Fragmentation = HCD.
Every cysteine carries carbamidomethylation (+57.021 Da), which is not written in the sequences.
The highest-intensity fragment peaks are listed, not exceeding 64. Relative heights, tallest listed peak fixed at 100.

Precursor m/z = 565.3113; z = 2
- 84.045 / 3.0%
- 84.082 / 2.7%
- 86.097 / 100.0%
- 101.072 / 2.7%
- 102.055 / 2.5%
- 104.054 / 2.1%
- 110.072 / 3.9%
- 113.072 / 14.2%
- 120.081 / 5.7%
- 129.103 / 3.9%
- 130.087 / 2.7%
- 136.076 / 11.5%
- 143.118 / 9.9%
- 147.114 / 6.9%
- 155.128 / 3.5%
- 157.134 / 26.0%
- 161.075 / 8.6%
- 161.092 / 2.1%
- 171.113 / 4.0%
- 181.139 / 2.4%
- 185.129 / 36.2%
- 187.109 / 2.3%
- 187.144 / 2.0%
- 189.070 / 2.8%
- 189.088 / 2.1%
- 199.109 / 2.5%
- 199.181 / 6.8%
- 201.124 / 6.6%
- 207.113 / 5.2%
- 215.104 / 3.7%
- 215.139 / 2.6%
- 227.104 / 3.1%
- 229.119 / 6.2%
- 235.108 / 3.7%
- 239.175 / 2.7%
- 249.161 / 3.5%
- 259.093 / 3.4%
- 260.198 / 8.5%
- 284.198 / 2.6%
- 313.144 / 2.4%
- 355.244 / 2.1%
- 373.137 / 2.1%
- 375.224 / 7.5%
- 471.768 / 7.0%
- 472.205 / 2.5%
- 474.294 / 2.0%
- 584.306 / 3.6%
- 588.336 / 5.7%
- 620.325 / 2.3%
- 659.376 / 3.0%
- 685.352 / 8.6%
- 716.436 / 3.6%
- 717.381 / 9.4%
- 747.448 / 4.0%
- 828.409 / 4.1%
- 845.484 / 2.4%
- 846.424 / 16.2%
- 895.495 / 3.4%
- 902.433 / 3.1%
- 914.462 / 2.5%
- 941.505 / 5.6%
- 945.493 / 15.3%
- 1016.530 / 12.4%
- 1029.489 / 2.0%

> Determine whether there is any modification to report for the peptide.
No reportable modification.

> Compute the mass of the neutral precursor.
1128.608 Da [(m/z − 1.00728) × 2].

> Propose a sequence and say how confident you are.
1. IAVEENVDLK [0.99]

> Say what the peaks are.
147.114 -> y1+, 260.198 -> y2+, 375.224 -> y3+, 474.294 -> y4+, 588.336 -> y5+, 717.381 -> y6+, 846.424 -> y7+, 945.493 -> y8+, 1016.530 -> y9+, 185.129 -> b2+, 284.198 -> b3+, 129.103 -> y1-H2O+, 130.087 -> y1-NH3+, 828.409 -> y7-H2O+, 157.134 -> a2+, 143.118 -> internal AV-CO, 171.113 -> internal AV, 187.109 -> internal VD-CO, 201.124 -> internal VE-CO, 215.104 -> internal VD, 229.119 -> internal VE, 259.093 -> internal EE, 373.137 -> internal EEN, 472.205 -> internal VEEN, 84.045 -> E-H2O immonium, 84.082 -> K-NH3 immonium, 86.097 -> L/I immonium, 102.055 -> E immonium

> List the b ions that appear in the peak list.
b2 and b3.

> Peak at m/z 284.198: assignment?
Peak at m/z 284.198, assigned b3+: the first 3 residues (IAV), charge 1+.

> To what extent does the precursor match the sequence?
The expected m/z is 565.3086, making the error +4.8 ppm.